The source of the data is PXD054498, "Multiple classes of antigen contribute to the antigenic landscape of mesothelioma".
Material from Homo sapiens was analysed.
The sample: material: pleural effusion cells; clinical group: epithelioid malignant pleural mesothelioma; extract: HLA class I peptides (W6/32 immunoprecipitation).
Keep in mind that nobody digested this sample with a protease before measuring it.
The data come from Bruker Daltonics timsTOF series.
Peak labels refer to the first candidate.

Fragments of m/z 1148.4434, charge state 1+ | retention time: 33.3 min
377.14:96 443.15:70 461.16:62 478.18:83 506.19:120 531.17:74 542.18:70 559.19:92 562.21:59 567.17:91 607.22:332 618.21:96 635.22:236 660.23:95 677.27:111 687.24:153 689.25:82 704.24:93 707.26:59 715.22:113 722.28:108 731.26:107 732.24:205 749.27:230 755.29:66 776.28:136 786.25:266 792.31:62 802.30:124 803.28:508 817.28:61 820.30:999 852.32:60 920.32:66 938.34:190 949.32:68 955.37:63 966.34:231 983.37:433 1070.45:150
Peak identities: b3 +NFD = 377.14 | b4 +E = 506.19 | b5 +E = 635.22 | b6 +N = 749.27 | b7 +A = 820.30 | b8 +Y = 983.37 | y6-NH3 = 755.29 | b5-NH3 = 618.21 | b6-H2O = 731.26 | b6-NH3 = 732.24 | b7-H2O = 802.30 | b7-NH3 = 803.28 | b8-NH3 = 966.34 | a4 = 478.18 | a7 = 792.31 | a8 = 955.37
Putative peptide: NFDEENAYF, confident
Molecular formula: C52H65N11O19 | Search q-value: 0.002 | Organism: Homo sapiens | Neutral mass: 1147.436 Da